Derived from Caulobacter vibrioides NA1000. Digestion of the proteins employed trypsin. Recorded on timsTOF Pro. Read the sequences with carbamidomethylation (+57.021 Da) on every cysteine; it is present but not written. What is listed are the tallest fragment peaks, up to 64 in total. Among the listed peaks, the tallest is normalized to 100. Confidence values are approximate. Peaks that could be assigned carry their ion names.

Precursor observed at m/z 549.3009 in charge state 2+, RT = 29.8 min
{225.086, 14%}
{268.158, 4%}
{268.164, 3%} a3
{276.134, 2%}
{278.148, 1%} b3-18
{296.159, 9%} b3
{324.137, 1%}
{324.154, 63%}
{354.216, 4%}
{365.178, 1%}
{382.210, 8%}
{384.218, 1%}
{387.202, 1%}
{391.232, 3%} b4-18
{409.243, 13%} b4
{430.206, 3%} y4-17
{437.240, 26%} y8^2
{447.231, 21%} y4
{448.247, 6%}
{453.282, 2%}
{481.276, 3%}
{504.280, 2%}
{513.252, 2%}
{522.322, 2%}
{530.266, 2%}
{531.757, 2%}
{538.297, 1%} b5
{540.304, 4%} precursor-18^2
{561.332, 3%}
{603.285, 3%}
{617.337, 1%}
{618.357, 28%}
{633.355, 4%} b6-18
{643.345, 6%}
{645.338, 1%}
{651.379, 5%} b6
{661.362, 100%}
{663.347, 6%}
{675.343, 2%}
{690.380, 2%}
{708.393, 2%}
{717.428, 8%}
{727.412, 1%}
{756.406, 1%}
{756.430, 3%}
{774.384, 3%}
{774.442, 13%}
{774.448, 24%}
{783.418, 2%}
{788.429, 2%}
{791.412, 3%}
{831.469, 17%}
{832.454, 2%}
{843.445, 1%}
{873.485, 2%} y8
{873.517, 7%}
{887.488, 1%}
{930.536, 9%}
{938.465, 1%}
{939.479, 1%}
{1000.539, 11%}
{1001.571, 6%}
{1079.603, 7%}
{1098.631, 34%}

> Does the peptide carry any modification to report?
Yes, it bears cyclisation to pyroglutamate on the N-terminus.

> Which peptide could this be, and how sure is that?
#1 (-17.03)-QIALELTNGR (firm, 98%)

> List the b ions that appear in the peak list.
b3, b4, b5 and b6.

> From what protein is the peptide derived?
Permease (B7Z12_06610, A0A258D9Z0), residues 206 to 215; it is shared, with other genes numbering 1.

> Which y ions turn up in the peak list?
y4 and y8.